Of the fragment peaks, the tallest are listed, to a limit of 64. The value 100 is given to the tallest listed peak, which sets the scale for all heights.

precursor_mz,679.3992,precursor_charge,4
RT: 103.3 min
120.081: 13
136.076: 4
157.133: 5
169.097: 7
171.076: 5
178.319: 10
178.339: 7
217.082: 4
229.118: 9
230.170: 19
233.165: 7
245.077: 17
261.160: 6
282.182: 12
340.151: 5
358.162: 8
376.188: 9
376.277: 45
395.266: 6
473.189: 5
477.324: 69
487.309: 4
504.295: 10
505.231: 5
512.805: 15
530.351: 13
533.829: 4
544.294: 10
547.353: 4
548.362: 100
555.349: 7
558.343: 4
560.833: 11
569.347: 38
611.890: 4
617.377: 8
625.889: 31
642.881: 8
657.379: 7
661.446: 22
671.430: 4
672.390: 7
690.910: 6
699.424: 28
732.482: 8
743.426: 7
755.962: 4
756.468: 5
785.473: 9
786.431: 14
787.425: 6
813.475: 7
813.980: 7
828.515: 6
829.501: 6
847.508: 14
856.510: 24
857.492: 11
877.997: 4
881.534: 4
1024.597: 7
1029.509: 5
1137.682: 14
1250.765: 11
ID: LAK(tmt)ENAPAIIFIDEIDAIATK(tmt)
Confidence: 99%
Chemical formula: C119[13C]8H210N26[15N]2O36; Precursor mass error: +0.2 ppm; Intensity explained: 85%; Bond coverage: 16 of 20; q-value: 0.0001; Source protein: 26S proteasome regulatory subunit 6B (PSMC4, P43686); Organism: Homo sapiens; Measured neutral mass: 2713.568 Da
Peak identities: y_3+ 548.362, y_2+ 477.324, y_1+ 376.277, b_9++ 569.347, b_10++ 625.889, b_11++ 699.424, b_6+ 856.510, y_4+ 661.446, intact tag 230.170, int. DE 245.077, b_8++ 512.805, y_6+ 847.508, b_9+ 1137.682, y_3-H2O+ 530.351, imm(F) 120.081, int. PAI 282.182, b_9-NH3++ 560.833, b_10+ 1250.765, b_8-NH3++ 504.295, b_5+ 785.473, int. FID 376.188, int. ID 229.118, b_10-NH3++ 617.377, int. IDE 358.162, y_5+ 732.482, int. IF-CO 233.165, int. AP 169.097, b_13++ isotope 813.980, b_8+ 1024.597, int. AK(tmt)EN 672.390, b_13++ 813.475, int. IF 261.160, b_11-NH3++ 690.910, int. PAII 395.266, y_6-H2O+ 829.501, a_6+ 828.515, a_2+ 157.133, int. FIDE 505.231, int. DEID 473.189, int. IDE-H2O 340.151, b_12++ isotope 756.468, int. DE-CO 217.082, b_14++ 877.997, b_4+ 671.430, b_12++ 755.962, int. K(tmt)E 487.309, int. AK(tmt)E 558.343

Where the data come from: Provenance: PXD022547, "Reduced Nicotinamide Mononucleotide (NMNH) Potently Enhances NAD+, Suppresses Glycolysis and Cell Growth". Source organism: Homo sapiens. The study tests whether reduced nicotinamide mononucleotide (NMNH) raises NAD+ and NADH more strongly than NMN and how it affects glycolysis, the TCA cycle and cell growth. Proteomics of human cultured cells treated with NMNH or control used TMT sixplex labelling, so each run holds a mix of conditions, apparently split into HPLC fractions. The sample: material: cultured cells. Protein cleavage by trypsin. MS2 spectra: HCD, acquired on Orbitrap Fusion Lumos.